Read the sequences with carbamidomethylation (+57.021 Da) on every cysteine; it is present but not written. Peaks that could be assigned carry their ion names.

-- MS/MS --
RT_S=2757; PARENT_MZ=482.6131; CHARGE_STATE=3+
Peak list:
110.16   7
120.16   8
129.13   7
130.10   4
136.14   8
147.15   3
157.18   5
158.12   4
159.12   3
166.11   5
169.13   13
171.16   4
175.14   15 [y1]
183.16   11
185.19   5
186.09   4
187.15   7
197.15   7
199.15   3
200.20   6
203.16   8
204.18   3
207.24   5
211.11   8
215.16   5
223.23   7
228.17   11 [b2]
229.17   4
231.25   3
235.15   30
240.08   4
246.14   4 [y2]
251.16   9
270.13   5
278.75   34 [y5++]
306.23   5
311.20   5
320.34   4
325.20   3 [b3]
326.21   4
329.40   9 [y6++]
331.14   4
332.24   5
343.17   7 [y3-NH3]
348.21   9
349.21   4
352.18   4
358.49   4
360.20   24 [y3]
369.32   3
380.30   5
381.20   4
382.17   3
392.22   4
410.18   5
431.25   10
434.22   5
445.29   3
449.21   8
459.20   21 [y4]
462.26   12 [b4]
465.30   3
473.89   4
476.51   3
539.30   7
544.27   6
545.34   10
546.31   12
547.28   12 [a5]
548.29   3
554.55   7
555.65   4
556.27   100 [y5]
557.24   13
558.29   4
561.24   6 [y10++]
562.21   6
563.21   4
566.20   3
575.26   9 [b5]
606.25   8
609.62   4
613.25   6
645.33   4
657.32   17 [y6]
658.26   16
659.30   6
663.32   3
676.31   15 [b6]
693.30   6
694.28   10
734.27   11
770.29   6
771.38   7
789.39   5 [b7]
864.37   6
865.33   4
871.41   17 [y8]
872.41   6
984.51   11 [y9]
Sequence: INPHITITPVNAR (99%)
Formula: C64H108N20O18
Error: +1.7 ppm
Cleavages seen: 11 of 12
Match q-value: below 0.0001
Measured neutral mass: 1444.817 Da
Order not shown by the fragments: I1-N2

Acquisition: The analysed material came from Salmonella phage SPN3US. Sample details: material: cells; medium: M9CA medium with glucose. Enzyme used for proteolysis: trypsin. The experiment used Orbitrap Fusion Lumos as its mass spectrometer. Fragments were measured at unit resolution, so match them within 0.5 m/z.